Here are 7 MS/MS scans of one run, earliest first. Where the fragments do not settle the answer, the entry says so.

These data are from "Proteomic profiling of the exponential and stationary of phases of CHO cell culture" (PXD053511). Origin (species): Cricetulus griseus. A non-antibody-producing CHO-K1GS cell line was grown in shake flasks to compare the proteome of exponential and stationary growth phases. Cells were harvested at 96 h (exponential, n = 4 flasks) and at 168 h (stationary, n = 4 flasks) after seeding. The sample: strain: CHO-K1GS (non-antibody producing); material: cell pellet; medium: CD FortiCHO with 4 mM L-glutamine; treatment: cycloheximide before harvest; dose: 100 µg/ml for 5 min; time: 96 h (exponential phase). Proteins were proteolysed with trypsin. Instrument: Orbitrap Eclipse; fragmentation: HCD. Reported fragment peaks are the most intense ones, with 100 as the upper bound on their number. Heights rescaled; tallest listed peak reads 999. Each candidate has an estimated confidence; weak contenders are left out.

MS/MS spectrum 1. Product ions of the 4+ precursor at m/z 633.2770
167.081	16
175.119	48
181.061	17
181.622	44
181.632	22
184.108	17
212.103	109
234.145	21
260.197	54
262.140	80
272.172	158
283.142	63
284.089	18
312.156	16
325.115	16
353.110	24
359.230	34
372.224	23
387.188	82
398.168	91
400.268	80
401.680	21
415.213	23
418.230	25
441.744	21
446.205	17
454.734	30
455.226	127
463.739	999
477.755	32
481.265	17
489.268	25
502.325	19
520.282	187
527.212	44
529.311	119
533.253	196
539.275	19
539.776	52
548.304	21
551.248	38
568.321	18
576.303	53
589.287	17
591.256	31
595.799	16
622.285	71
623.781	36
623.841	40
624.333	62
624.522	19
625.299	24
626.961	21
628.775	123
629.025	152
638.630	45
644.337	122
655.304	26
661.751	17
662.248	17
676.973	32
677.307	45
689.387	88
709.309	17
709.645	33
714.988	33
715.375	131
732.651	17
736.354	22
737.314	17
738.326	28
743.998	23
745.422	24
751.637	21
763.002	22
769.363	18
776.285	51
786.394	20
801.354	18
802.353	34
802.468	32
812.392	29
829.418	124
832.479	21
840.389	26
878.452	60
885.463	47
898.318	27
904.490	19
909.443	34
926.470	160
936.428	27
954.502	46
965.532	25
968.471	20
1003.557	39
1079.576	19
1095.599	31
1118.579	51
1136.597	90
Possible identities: {"QN[Deamidated]GSNDSDRYSDNDEDSKIELK": "favoured, 70%"}
Observed mass: 2529.079 Da
Fragment annotation:
260.20: y(2)
284.09: b(3)-17
359.23: y(6)^2
481.27: y(8)^2
502.33: y(4)
595.80: y(10)^2
628.78: precursor-18^4
629.03: precursor-17^4
638.63: y(16)^3
661.75: b(12)-18^2
662.25: b(12)-18^2+i
676.97: y(17)^3
677.31: y(17)^3+i
714.99: y(18)^3
744.00: y(19)^3
763.00: y(20)^3
769.36: y(13)-18^2
776.29: b(14)-18^2
801.35: y(21)^3
832.48: y(7)
898.32: b(16)-18^2

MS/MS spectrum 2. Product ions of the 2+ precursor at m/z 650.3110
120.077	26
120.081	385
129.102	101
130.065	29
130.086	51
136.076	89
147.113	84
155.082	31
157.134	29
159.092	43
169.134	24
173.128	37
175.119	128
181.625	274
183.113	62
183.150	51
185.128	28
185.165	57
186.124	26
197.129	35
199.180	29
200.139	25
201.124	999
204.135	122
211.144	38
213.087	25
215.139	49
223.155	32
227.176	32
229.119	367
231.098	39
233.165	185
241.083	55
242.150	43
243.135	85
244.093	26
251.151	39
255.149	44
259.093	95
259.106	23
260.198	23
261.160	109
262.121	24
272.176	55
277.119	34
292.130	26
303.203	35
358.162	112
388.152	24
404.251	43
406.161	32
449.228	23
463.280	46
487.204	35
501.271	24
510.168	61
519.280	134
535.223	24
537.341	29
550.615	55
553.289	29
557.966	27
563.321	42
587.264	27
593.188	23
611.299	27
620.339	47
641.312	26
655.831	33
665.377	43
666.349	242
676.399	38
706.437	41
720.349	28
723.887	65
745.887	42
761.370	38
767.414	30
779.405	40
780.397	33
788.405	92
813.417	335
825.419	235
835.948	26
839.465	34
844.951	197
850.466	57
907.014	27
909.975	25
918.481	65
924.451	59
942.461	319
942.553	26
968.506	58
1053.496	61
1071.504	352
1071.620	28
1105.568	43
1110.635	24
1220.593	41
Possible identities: {"DLEEFFS[Formyl]TVGK": "probable, 90%"}
Chemical formula: C59H86N12O21; Bond coverage: 9 of 10; Protein match: RNA-binding protein 39 (Rbm39, A0A8C2M6K8); Protein positions: 168-178; Taxon: Cricetulus griseus; Observed mass: 1298.607 Da
Fragment annotation:
120.08: immonium F
129.10: y(1)-18
130.09: y(1)-17
147.11: y(1)
186.12: y(2)-18
201.12: a(2)
204.14: y(2)
215.14: internal-LE-28
229.12: b(2)
231.10: internal-EE-28
241.08: internal-EE-18
243.14: internal-LE
259.09: internal-EE
259.11: internal-EF-18
277.12: internal-EF
303.20: y(3)
358.16: b(3)
388.15: internal-EEF-18
404.25: y(4)
406.16: internal-EEF
487.20: b(4)
501.27: y(5)-18
519.28: y(5)
641.31: precursor-18^2
666.35: y(6)
813.42: y(7)
924.45: y(8)-18
942.46: y(8)
1053.50: y(9)-18
1071.50: y(9)

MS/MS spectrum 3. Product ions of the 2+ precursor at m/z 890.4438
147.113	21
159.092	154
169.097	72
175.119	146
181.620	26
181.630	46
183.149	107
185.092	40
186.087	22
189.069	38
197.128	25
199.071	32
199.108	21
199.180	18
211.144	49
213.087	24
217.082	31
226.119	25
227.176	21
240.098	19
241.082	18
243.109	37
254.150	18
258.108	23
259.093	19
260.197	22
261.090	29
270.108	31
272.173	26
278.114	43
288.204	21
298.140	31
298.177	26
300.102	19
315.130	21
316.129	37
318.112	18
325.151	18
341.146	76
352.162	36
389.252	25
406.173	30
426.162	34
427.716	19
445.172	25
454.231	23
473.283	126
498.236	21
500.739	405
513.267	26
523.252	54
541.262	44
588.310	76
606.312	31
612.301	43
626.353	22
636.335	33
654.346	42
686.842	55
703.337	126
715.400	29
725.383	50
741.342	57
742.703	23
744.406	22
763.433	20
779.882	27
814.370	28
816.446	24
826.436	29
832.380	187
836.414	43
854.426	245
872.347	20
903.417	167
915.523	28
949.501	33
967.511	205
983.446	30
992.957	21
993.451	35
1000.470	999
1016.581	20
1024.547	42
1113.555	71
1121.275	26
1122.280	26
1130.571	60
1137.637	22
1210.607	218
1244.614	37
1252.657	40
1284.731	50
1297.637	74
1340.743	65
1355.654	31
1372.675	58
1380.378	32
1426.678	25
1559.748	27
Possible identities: {"PGC[Carbamidomethyl]NVDLGGFAGLFDLK": "favoured, 70%"}
Observed mass: 1778.873 Da
Fragment annotation:
147.11: y(1)
260.20: y(2)
763.43: y(7)
1024.55: y(10)
1137.64: y(11)
1252.66: y(12)

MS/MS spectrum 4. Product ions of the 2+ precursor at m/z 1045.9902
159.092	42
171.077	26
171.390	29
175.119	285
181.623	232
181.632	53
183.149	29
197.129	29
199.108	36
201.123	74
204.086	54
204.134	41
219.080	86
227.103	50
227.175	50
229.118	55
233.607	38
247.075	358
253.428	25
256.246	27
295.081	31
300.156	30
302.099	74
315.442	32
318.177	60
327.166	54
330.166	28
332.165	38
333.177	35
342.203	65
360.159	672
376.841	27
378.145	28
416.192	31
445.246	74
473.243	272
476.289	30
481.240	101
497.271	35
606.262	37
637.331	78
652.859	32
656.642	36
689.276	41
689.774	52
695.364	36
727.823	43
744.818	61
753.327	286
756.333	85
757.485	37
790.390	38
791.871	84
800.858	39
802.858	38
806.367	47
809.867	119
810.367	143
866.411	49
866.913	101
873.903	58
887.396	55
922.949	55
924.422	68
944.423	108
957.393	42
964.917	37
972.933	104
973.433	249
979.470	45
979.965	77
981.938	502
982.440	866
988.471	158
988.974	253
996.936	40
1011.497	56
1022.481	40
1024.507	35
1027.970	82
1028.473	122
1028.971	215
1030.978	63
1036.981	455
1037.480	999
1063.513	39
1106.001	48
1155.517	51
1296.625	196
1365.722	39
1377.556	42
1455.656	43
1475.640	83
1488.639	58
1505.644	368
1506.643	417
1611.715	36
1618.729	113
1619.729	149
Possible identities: {"DMIILPEMVGSMVGVYNGK + a calcium ion in place of two protons (+37.947 Da) (site open)": "probable, 90%"}
Observed mass: 2089.966 Da
Fragment annotation:
204.13: y(2)
219.08: a(2)
227.18: internal-II
247.08: b(2)
318.18: y(3)
332.17: a(3)
360.16: b(3)
445.25: a(4)
473.24: b(4)
481.24: y(4)
637.33: y(6)
744.82: y(14)-17^2
753.33: y(14)^2
800.86: y(15)-18^2
809.87: y(15)^2
810.37: y(15)^2+i
866.41: y(16)^2
866.91: y(16)^2+i
922.95: y(17)^2
979.47: y(18)-18^2
979.97: y(18)-17^2
988.47: y(18)^2
988.97: y(18)^2+i
1011.50: y(10)
1036.98: precursor-18^2
1037.48: precursor-17^2
1505.64: y(14)
1506.64: y(14)+i
1618.73: y(15)
1619.73: y(15)+i

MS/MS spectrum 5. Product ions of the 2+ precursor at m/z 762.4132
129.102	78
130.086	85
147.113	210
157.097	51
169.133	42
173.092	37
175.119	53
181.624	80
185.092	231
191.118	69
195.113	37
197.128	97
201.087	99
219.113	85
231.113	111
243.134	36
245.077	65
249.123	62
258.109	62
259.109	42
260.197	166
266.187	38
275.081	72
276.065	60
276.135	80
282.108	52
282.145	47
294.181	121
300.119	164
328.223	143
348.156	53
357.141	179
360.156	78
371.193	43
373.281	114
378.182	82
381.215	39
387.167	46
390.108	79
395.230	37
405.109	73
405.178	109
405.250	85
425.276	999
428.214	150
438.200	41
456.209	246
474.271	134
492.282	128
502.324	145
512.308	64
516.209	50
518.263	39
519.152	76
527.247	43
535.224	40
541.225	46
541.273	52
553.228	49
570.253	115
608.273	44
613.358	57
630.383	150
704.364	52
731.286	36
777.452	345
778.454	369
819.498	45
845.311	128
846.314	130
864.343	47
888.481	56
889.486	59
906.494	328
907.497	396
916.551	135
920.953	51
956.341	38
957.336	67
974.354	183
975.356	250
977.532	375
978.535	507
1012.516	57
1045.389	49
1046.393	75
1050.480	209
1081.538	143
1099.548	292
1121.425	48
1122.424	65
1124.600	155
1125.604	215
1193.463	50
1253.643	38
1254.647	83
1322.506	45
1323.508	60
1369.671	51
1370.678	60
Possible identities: {"FTFPDPPPLSPPVL": "probable, 90%"}
Chemical formula: C76H110N14O19; Bond coverage: 6 of 13; Observed mass: 1522.812 Da
Fragment annotation:
231.11: b(2)-18
249.12: b(2)
328.22: y(3)
378.18: b(3)-18
425.28: y(4)
512.31: y(5)
608.27: b(5)
819.50: y(8)
916.55: y(9)
1012.52: b(9)
1081.54: b(10)-18
1099.55: b(10)

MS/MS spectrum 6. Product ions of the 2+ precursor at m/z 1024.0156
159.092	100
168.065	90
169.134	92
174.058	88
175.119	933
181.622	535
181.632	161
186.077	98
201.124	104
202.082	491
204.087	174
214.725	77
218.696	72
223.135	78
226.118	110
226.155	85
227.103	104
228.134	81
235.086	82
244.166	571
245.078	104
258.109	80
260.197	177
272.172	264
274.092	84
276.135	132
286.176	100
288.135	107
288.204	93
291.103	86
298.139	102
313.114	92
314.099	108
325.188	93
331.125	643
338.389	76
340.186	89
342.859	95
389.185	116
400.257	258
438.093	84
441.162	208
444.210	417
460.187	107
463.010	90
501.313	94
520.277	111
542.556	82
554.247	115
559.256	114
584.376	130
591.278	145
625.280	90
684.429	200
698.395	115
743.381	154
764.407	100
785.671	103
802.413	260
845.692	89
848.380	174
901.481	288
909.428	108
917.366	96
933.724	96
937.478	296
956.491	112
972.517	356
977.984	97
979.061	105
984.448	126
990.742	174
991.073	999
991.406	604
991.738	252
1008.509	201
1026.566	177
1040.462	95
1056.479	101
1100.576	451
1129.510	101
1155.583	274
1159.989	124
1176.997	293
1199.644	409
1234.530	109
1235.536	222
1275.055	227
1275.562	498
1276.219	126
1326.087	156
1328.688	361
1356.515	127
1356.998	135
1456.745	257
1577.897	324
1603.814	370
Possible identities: {"NSEIFQEVQAVCDALGVPK": "secure, 99%"}
Chemical formula: C89H143N23O30S; Bond coverage: 13 of 18; Observed mass: 2046.017 Da
Fragment annotation:
202.08: b(2)
226.16: y(2)-18
244.17: y(2)
313.11: b(3)-18
314.10: b(3)-17
331.13: b(3)
400.26: y(4)
444.21: b(4)
584.38: y(6)
591.28: b(5)
802.41: y(8)
848.38: b(7)
901.48: y(9)
972.52: y(10)
1100.58: y(11)
1129.51: b(10)-17
1199.64: y(12)
1328.69: y(13)
1456.75: y(14)
1603.81: y(15)

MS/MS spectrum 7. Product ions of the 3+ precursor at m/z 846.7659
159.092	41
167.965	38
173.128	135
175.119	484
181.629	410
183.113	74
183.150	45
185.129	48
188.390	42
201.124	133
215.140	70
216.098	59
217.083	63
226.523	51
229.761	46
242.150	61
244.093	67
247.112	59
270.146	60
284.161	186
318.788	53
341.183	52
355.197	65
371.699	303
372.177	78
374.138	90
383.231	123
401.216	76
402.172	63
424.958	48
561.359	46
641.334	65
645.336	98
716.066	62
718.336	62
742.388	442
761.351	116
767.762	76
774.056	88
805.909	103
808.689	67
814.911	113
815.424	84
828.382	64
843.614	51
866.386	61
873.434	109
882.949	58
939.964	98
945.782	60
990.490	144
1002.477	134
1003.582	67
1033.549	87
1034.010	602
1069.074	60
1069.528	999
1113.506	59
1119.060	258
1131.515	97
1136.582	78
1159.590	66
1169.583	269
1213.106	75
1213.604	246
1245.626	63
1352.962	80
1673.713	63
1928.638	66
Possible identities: {"LSTVASTDILATVLEEMPPFPER, carrying a sodium ion in place of a proton (+21.982 Da) at an undetermined site": "probable, 90%"}
Observed mass: 2537.276 Da
Fragment annotation:
173.13: a(2)
175.12: y(1)
183.11: b(2)-18
185.13: internal-LA
201.12: b(2)
284.16: b(3)-18
371.70: y(6)^2
372.18: internal-LEE
383.23: b(4)-18
401.22: y(3)
645.34: y(5)
742.39: y(6)
805.91: y(14)-18^2
873.43: y(7)
939.96: y(16)^2
990.49: y(17)^2
1002.48: y(8)
1034.01: y(18)^2
1069.53: y(19)^2
1113.51: y(9)-18
1119.06: y(20)^2
1131.52: y(9)
1169.58: y(21)^2
1213.11: y(22)^2